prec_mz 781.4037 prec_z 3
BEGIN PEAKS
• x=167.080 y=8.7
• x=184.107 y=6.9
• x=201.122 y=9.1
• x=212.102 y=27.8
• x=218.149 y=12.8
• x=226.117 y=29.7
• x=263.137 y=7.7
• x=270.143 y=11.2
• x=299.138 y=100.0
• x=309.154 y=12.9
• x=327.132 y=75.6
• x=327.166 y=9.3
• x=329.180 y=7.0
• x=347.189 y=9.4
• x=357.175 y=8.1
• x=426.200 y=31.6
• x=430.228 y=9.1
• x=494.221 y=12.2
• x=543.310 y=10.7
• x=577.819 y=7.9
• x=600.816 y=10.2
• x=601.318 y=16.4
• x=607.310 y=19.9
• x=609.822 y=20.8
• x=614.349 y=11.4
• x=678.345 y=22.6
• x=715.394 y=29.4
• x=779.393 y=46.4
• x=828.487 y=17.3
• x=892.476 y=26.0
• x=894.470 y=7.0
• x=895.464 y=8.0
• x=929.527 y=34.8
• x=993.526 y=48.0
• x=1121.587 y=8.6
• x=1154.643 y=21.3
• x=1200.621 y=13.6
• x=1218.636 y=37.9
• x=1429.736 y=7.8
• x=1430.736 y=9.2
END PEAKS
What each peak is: 184.11 PN-CO internal | 201.12 y2-NH3+ | 212.10 PN internal | 218.15 y2+ | 226.12 PQ internal | 263.14 YV internal | 299.14 a2+ | 309.15 PNP internal | 327.13 b2+ | 327.17 PQT internal | 329.18 y3-H2O+ | 347.19 y3+ | 426.20 b3+ | 430.23 y4-CH4SO+ | 494.22 y4+ | 543.31 y5-CH4SO+ | 577.82 y11-CH4SO++ | 600.82 y11-H2O++ | 607.31 y5+ | 609.82 y11++ | 614.35 y6-CH4SO+ | 678.35 y6+ | 715.39 y7-CH4SO+ | 779.39 y7+ | 892.48 y8+ | 929.53 y9-CH4SO+ | 993.53 y9+ | 1121.59 y10+ | 1154.64 y11-CH4SO+ | 1200.62 y11-H2O+ | 1218.64 y11+ | 1429.74 y13+ | 1430.74 y13+ M+1
Top candidate: YYVLSSLSPNPQTLTALM[+15.9949]EAK
Match confidence: 0.99
Also possible: none close
PTMs: oxidation on M18 | Molecular formula: C105H168N24O34S | Monoisotopic mass: 2341.1875 Da | Error: +0.7 ppm | Share of listed intensity explained: 91% | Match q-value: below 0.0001 | Species: Mytilus edulis

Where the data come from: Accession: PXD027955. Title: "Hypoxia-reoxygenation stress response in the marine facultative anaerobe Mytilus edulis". Species sampled: Mytilus edulis. Protease: trypsin. Mass spectrometer used: Q Exactive.